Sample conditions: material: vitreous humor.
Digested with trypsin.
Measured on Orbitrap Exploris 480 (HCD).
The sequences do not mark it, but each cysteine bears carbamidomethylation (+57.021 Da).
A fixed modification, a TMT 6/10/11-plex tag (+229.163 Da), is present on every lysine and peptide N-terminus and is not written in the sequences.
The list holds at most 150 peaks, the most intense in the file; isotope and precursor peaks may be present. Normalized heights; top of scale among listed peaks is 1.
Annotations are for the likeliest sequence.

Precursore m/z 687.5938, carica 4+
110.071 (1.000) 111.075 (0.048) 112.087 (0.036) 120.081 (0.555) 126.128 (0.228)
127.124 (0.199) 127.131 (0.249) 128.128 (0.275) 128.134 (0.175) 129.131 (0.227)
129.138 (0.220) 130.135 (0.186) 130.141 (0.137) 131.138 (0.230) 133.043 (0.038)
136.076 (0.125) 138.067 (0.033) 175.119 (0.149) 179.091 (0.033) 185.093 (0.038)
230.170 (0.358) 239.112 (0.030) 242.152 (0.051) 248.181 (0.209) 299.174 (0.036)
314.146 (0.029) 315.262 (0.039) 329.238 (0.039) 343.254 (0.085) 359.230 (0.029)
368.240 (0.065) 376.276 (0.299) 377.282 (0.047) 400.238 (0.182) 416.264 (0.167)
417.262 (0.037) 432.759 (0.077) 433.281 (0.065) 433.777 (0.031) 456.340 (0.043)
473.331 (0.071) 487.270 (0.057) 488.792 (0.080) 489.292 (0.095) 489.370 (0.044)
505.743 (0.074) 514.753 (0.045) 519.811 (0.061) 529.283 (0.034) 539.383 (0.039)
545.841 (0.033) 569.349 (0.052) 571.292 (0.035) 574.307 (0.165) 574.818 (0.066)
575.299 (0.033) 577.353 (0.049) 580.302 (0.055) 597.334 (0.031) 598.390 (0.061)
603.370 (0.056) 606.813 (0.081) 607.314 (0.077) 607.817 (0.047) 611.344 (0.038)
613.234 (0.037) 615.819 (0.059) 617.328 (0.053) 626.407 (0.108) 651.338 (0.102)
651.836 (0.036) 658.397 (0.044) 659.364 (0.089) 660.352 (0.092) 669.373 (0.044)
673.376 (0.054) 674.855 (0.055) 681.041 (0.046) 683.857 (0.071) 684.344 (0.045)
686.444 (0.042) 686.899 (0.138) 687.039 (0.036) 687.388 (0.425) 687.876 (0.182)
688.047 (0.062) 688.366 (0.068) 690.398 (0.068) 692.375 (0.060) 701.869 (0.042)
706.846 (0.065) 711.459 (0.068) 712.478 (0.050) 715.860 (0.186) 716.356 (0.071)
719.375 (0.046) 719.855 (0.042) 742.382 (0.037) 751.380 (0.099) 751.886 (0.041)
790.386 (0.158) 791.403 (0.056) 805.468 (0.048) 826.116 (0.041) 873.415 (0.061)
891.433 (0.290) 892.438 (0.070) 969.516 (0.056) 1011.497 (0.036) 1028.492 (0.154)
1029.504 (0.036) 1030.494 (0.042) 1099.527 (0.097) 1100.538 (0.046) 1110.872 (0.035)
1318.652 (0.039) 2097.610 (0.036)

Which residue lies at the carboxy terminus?
R, that is, arginine.

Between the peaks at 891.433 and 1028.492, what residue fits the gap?
The spacing of 137.059 matches histidine (H), whose residue mass is 137.059.

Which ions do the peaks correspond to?
mz,ion
175.119,y1 +R
416.264,y3 +LQ
790.386,y6 +MQD
891.433,y7 +T
1028.492,y8 +H
514.753,y8++
1099.527,y9 +A
343.254,b1 +I
456.340,b2 +L
603.370,b3 +M[+15.9949]
690.398,b4 +S
580.302,b9++
615.819,b10++ +A
651.338,b11++ +A
715.860,b12++ +E
751.380,b13++ +A
873.415,y7-H2O
505.743,y8-H2O++
626.407,b4-CH4SO
571.292,b9-H2O++
606.813,b10-H2O++
706.846,b12-H2O++
742.382,b13-H2O++
315.262,a1
239.112,HT internal
242.152,LQ internal
110.071,imm H
112.087,imm R-NH3
120.081,imm F
230.170,intact tag
126.128,reporter
127.124,reporter
127.131,reporter
128.128,reporter
128.134,reporter
129.131,reporter
129.138,reporter
130.135,reporter
130.141,reporter
131.138,reporter
111.075,imm H isotope
607.314,b10-H2O++ isotope
607.817,b10-H2O++ 2nd isotope
651.836,b11++ isotope
716.356,b12++ isotope
751.886,b13++ isotope
892.438,y7 isotope
1029.504,y8 isotope
1100.538,y9 isotope

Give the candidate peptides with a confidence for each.
ILM[+15.9949]SHTSGSAAEAFAHTMQDLQR (99%)

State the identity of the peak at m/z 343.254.
The peak at m/z 343.254 is b1: the first residue (I), charge 1+.

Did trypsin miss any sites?
It has none.